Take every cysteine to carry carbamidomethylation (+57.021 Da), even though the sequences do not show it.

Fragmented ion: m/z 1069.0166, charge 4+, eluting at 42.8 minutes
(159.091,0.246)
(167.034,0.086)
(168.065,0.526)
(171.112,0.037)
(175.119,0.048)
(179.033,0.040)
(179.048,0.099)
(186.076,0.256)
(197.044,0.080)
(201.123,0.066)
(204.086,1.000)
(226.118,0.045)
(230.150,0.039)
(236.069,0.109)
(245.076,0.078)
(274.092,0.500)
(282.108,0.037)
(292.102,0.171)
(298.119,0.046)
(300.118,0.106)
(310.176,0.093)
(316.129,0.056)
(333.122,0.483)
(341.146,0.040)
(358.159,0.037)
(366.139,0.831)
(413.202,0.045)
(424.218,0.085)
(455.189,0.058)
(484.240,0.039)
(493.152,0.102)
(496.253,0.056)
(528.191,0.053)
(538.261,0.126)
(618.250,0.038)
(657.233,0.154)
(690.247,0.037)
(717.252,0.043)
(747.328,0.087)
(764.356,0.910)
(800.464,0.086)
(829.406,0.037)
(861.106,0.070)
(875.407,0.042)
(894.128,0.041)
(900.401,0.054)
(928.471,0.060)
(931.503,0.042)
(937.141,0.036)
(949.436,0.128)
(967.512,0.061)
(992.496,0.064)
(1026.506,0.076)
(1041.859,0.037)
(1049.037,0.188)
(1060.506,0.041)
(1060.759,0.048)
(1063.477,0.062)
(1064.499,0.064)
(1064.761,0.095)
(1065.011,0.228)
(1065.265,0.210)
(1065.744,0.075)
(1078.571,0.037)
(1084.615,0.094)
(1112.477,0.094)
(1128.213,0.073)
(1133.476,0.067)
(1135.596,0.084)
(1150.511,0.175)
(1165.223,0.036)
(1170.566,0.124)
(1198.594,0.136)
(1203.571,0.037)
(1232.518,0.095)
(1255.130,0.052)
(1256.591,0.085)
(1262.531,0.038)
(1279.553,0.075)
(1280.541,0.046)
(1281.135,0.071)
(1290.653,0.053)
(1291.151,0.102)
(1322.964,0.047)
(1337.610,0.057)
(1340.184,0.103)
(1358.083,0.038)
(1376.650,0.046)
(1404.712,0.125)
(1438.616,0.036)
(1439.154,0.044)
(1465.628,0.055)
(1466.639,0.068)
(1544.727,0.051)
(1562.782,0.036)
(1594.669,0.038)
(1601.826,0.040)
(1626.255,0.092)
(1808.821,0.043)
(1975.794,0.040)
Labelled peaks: {"159.091": "immonium W", "245.076": "b2", "282.108": "PSD-H2O internal", "300.118": "PSD internal", "310.176": "y2", "341.146": "PEN internal", "358.159": "b3", "413.202": "PSDI internal", "424.218": "y3", "455.189": "PENN internal", "484.240": "PSDIA internal", "496.253": "KGFY internal", "538.261": "y4", "618.250": "PENNY internal", "747.328": "y6-NH3", "764.356": "y6", "829.406": "b7", "928.471": "b8", "949.436": "y8", "967.512": "b17^2", "1049.037": "b18^2", "1063.477": "y9", "1064.761": "parent-NH3^4", "1065.011": "parent-NH3^4 isotope", "1065.265": "parent-NH3^4 2nd isotope", "1133.476": "y10-NH3", "1150.511": "y10", "1170.566": "b31^3", "1198.594": "b21^2", "1255.130": "b22^2", "1262.531": "y11-NH3", "1279.553": "y11", "1290.653": "b23^2", "1291.151": "b23^2 isotope", "1340.184": "b24^2", "1404.712": "b25^2", "1465.628": "y12", "1466.639": "y12 isotope", "1594.669": "y13", "1601.826": "b14"}
Candidate sequences:
  DELTKNQVSLTCLVKGFYPSDIAVEWESNGQPENNYK: 99%
Modifications: only the fixed ones; Calculated monoisotopic mass: 4272.0321 Da; Mass error: +1.2 ppm; Explained intensity: 39%; Backbone bonds with an ion: 20 of 36; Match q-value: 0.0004; Observed mass: 4272.037 Da; Residues whose order the peaks leave open: D1-E2, T4-Q7, S9-V14, K15-F17, P19-D21, G30-Q31, P32-E33, Y36-K37

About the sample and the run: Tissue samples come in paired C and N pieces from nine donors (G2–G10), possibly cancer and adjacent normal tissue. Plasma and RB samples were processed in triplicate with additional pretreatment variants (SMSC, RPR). Experimental condition: material: plasma. Enzyme: trypsin. Peptide fragmentation: HCD.